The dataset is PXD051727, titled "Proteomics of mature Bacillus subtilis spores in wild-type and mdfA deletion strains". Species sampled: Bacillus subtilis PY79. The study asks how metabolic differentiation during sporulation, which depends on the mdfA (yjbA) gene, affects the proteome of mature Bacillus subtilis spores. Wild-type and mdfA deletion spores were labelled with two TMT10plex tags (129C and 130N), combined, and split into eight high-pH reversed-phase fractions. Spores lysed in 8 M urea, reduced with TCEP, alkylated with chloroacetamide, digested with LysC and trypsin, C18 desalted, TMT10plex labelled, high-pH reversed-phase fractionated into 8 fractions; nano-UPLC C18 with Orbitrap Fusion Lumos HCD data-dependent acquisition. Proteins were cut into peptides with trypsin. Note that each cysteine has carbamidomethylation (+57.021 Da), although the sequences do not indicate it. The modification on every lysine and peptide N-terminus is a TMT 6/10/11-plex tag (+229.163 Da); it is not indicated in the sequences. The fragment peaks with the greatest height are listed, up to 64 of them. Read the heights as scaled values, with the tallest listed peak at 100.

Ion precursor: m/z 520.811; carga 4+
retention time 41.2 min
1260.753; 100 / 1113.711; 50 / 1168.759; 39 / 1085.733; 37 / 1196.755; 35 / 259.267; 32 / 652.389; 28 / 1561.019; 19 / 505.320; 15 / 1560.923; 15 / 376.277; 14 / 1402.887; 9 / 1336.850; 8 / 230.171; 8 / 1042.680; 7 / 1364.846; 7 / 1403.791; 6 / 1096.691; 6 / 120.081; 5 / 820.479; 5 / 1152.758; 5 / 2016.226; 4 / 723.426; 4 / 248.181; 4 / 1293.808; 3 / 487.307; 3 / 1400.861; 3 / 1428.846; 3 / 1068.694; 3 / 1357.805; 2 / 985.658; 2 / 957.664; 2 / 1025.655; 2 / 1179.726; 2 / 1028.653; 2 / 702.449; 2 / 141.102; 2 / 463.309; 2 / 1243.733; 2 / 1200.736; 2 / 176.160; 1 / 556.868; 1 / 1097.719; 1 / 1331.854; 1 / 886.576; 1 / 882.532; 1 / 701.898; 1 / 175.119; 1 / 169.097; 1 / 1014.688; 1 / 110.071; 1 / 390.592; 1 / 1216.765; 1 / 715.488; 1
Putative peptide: KRLEGAM(+15.99)PAFEK 0.99
Mods: oxidation on M7; Elemental formula: C85[13C]12H161N20[15N]3O24S; Share of listed intensity explained: 60%; Protein: Putative endonuclease MutS2 (mutSB, P94545); Taxon: Bacillus subtilis; Observed mass: 2079.215 Da; Residues the ladder does not order: K1-E4
Matched peaks: 120.081 -> immonium F; 141.102 -> internal PA-CO; 169.097 -> internal PA; 230.171 -> cleaved tag; 376.277 -> y1; 487.307 -> y2-H2O; 505.320 -> y2; 652.389 -> y3; 723.426 -> y4; 820.479 -> y5; 957.664 -> a4; 985.658 -> b4; 1014.688 -> a5; 1025.655 -> b5-NH3; 1042.680 -> b5; 1096.691 -> b6-NH3; 1113.711 -> b6; 1196.755 -> b7-CH4SO; 1243.733 -> b7-NH3; 1260.753 -> b7; 1293.808 -> b8-CH4SO; 1357.805 -> b8; 1364.846 -> b9-CH4SO; 1428.846 -> b9